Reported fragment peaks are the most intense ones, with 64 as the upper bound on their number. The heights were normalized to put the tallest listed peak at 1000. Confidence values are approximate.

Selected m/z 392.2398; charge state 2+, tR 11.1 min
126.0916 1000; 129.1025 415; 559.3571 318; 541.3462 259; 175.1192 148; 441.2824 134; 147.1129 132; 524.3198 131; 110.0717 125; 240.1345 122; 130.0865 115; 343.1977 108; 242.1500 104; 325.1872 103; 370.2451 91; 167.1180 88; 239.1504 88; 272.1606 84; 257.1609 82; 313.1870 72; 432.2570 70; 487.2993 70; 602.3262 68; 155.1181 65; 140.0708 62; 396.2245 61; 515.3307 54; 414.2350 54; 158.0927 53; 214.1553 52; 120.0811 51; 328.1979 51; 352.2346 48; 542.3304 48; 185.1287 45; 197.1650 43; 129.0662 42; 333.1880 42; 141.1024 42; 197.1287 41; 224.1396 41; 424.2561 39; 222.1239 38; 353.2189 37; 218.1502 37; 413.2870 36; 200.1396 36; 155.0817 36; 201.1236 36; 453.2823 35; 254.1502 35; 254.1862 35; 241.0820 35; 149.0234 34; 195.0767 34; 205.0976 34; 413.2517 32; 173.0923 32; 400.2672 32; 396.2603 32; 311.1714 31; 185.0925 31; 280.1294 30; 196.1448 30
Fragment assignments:
414.2350  y4
542.3304  y5
185.1287  b2
242.1500  b3
370.2451  b4
396.2245  y4-H2O
167.1180  b2-H2O
224.1396  b3-H2O
352.2346  b4-H2O
353.2189  b4-NH3
214.1553  a3
Plausible peptides:
1) AIGKNPLA	0.85
Formula: C35H62N10O10 | Calculated monoisotopic mass: 782.4650 Da | Bond coverage: 3 of 7 | Observed mass: 782.465 Da

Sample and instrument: Source organism: Mus musculus. AT2 cells isolated, proteins extracted by MPLEx, reduced, alkylated, trypsin digested, C18 desalted; nanoLC (70 cm C18) on Q Exactive HF-X, data-dependent HCD, label-free. Digestion protease: trypsin. Peptide fragmentation: HCD.